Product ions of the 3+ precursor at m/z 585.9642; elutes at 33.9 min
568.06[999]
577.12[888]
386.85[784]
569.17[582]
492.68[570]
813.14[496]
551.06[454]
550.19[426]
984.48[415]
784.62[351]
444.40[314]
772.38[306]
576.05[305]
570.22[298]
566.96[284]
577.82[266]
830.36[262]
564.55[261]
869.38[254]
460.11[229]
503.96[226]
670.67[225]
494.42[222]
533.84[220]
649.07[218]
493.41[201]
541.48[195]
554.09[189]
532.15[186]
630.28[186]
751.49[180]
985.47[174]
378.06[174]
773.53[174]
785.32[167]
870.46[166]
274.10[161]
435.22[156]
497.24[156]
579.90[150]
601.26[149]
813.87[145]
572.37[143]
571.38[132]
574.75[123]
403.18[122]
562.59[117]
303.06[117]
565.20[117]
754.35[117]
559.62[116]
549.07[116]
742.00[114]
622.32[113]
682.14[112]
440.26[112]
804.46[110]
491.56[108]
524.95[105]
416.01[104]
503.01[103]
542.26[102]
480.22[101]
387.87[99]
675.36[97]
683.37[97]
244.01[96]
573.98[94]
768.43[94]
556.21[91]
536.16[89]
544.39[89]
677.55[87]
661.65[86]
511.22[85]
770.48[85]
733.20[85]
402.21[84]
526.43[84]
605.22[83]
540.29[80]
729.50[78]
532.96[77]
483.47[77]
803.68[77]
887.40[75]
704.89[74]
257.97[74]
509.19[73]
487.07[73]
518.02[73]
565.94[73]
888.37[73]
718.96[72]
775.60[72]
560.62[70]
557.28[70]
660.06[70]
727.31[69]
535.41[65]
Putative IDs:
- MGNIRPVTDPSQGEVR - very strong, 99%
Mods: none | Calculated monoisotopic mass: 1754.8734 Da | Error: -1.5 ppm | Intensity explained: 34% | Bonds covered: 13 of 15 | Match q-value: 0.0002 | Order not fixed by the main ion series: S11-Q12, V15-R16
Peaks accounted for:
274.10: y2
403.18: y3
460.11: y4
675.36: y6
772.38: y7
386.85: y7 2+
887.40: y8
444.40: y8 2+
544.39: y10 2+
727.31: y13 2+
784.62: y14 2+
813.14: y15 2+
303.06: b3
416.01: b4
572.37: b5
768.43: b7
869.38: b8
984.48: b9
492.68: b9 2+
541.48: b10 2+
649.07: b12 2+
677.55: b13 2+
742.00: b14 2+
535.41: y10-H2O 2+
435.22: b8 2+ or y8-H2O 2+
773.53: y7 isotope
870.46: b8 isotope
985.47: b9 isotope

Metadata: Digestion: trypsin. The data were collected using CID fragmentation. Low-resolution MS/MS; allow 0.5 m/z on fragment masses.